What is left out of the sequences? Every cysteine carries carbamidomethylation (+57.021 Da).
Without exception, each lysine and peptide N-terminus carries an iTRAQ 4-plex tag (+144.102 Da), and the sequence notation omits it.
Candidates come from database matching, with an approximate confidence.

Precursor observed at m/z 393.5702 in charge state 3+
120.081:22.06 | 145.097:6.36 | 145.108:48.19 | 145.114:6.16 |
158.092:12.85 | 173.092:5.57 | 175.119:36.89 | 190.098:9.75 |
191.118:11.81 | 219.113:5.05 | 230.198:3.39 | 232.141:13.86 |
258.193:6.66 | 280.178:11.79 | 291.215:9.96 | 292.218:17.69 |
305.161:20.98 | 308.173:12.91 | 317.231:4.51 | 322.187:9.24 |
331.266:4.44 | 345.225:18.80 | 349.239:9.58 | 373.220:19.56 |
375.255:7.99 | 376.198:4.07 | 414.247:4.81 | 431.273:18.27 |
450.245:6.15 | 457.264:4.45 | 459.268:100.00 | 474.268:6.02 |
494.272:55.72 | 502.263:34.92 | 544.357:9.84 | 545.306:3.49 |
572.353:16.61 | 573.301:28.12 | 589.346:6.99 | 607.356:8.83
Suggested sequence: SLNILTAFR
P(correct): 99%
Also possible: nothing close
Calculated mass: 1177.6941 Da; Intensity explained: 68%; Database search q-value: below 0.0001; Source protein: Endoplasmic reticulum resident protein 29 (Erp29, P57759); Residues: 245-253; Taxon: Mus musculus
Assignments:
imm(F) 120.081
TA-CO internal 145.097
whole tag 145.108
y1-NH3 158.092
TA internal 173.092
y1 175.119
AF-CO internal 191.118
AF internal 219.113
b1 232.141
y2-NH3 305.161
a2 317.231
y2 322.187
b2 345.225
y3-NH3 376.198
a3 431.273
b3 459.268
y4 494.272
a4 544.357
b4 572.353
y5-H2O 589.346
y5 607.356

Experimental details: The sample was sourced from Mus musculus. Sample conditions: material: sperm; itraq mix: Cmtm4 knockout and wild type. The proteins underwent trypsin digestion. Spectra were acquired on Q Exactive.